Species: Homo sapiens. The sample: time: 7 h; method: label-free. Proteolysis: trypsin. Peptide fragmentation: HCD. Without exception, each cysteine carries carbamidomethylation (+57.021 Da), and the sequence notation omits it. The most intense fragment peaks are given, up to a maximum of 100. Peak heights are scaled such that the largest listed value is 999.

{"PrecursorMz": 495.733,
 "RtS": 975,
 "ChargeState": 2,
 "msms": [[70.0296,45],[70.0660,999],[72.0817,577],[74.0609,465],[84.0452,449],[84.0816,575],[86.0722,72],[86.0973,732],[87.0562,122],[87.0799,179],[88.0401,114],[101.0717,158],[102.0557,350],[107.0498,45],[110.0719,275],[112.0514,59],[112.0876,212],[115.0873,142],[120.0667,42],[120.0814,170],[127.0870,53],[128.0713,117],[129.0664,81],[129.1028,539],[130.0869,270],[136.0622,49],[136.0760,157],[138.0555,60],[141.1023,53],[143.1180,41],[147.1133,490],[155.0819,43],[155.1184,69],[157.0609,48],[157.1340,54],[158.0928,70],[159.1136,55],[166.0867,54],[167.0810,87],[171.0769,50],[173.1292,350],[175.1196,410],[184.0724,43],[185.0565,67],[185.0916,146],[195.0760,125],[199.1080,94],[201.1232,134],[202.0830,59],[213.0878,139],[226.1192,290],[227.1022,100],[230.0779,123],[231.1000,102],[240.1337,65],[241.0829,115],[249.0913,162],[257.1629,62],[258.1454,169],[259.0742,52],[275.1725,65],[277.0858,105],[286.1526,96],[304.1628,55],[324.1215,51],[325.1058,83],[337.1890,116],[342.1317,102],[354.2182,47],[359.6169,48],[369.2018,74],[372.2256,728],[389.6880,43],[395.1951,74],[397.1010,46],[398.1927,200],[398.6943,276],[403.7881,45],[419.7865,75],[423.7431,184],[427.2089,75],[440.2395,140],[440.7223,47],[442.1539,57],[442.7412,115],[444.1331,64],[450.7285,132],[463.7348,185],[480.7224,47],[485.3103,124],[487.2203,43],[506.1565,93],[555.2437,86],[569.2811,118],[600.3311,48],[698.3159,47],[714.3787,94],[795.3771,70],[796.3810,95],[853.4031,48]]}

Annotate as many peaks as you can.
70.0660 is imm. P | 84.0452 is imm. E-H2O | 84.0816 is imm. K-NH3 | 86.0973 is imm. L/I | 87.0562 is imm. N | 88.0401 is imm. D | 101.0717 is imm. Q | 102.0557 is imm. E | 129.1028 is y1-H2O | 130.0869 is y1-NH3 | 147.1133 is y1 | 213.0878 is b2-CH4SO | 249.0913 is a2 | 257.1629 is y2-H2O | 258.1454 is y2-NH3 | 259.0742 is b2-H2O | 275.1725 is y2 | 277.0858 is b2 | 372.2256 is y3 | 463.7348 is p-CH4SO 2+ | 485.3103 is y4 | 487.2203 is p-NH3 2+ | 506.1565 is b4 | 555.2437 is b5-CH4SO | 600.3311 is y5 | 714.3787 is y6

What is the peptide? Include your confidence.
1. M(ox)ENDLPQK | 99%
Further peaks fit a co-eluting peptide: EETVNDPEEAGHR (3+, m/z 494.89): 175.1196 is y1 | 369.2018 is y3 | 440.2395 is y4 | 569.2811 is y5 | 795.3771 is y7